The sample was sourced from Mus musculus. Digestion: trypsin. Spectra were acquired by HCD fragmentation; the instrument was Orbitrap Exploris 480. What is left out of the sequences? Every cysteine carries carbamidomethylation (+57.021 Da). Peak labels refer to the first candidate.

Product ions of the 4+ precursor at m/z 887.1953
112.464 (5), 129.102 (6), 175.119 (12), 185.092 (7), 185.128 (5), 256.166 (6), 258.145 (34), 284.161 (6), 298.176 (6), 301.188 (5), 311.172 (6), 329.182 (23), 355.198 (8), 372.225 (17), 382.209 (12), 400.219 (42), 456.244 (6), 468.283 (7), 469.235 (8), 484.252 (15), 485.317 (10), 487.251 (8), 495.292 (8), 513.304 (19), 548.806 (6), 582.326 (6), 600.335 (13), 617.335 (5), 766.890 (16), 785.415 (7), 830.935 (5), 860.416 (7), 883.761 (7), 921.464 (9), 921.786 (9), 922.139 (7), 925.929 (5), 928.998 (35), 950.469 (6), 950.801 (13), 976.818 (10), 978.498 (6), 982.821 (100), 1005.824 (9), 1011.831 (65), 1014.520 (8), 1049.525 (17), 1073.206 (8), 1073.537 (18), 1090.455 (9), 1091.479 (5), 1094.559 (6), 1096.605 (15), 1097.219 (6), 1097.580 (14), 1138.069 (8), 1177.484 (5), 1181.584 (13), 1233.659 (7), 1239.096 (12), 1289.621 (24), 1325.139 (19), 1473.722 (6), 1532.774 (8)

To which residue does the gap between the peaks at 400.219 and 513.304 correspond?
The separation is 113.085, consistent with leucine or isoleucine (L/I) at residue mass 113.084.

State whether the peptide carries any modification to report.
No, none.

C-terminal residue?
R, that is, arginine.

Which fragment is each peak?
175.12 = y1 +R, 484.25 = y4 +PPD, 785.42 = y7 +STL, 1096.61 = y10 +PTL, 548.81 = y10^2+, 1233.66 = y11 +H, 617.34 = y11^2+, 1532.77 = y14 +PSD, 766.89 = y14^2+, 830.94 = y15^2+ +K, 929.00 = y17^2+ +PV, 1094.56 = y20^2+ +SED, 1138.07 = y21^2+ +S, 1181.58 = y22^2+ +S, 1239.10 = y23^2+ +D, 1289.62 = y24^2+ +T, 1325.14 = y25^2+ +A, 883.76 = y25^3+, 921.46 = y26^3+ +L, 950.47 = y27^3+ +S, 1473.72 = y28^2+ +P, 982.82 = y28^3+, 1011.83 = y29^3+ +S, 1049.53 = y30^3+ +L, 1073.21 = y31^3+ +A, 258.15 = b3 +SGL, 329.18 = b4 +A, 400.22 = b5 +A, 513.30 = b6 +L, 600.34 = b7 +S, 311.17 = b4-18, 382.21 = b5-18, 495.29 = b6-18, 582.33 = b7-18, 301.19 = a4, 372.23 = a5, 185.09 = SP internal, 185.13 = LA internal, 256.17 = LAA internal, 298.18 = LSP internal, 950.80 = y27^3+ isotope, 1073.54 = y31^3+ isotope

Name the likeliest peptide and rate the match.
SGLAALSPSLATDSSSEDPVKPSDHPTLSTLPPDR, probability 0.99

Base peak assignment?
mz=982.821; ion=y28^3+; description=the last 28 residues (PSLATDSSSEDPVKPSDHPTLSTLPPDR), charge 3+